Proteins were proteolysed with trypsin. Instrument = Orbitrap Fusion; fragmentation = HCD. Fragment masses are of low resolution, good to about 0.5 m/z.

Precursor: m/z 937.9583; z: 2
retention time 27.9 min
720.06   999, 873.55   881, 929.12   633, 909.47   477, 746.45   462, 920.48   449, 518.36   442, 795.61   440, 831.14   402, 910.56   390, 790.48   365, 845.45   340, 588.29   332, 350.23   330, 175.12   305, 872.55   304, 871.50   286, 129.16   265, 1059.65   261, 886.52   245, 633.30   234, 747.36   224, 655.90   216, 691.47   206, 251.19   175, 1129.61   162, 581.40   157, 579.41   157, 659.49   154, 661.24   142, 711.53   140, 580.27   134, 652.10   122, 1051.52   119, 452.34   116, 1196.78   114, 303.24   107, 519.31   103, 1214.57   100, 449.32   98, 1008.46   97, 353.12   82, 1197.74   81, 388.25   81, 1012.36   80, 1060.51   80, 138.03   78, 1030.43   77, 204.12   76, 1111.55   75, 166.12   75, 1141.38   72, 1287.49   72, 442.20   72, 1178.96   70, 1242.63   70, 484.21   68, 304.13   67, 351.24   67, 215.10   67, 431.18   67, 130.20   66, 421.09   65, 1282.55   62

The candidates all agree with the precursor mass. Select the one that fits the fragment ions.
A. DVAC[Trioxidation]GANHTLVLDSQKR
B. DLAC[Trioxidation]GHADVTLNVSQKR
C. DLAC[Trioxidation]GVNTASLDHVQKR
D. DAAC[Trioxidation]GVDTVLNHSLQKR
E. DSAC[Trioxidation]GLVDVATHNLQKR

Which one? A, DVAC[Trioxidation]GANHTLVLDSQKR. Matched b and y ions: 18 for A, 6 for B, 3 for C, 4 for D and 5 for E.

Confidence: highly likely
Marked peaks: 175.12 y1, 215.10 b2, 303.24 y2, 431.18 y3, 518.36 y4, 519.31 y4 13C, 633.30 y5, 655.90 y11++, 661.24 b7-H2O, 691.47 y12++, 720.06 y13++, 746.45 y6, 747.36 y6 13C, 795.61 y14++, 831.14 y15++, 845.45 y7, 871.50 y16-H2O++, 929.12 precursor-H2O++, 1012.36 b10-H2O, 1030.43 b10, 1059.65 y9, 1060.51 y9 13C, 1111.55 b11-H2O, 1129.61 b11, 1196.78 y10, 1197.74 y10 13C, 1214.57 a12, 1242.63 b12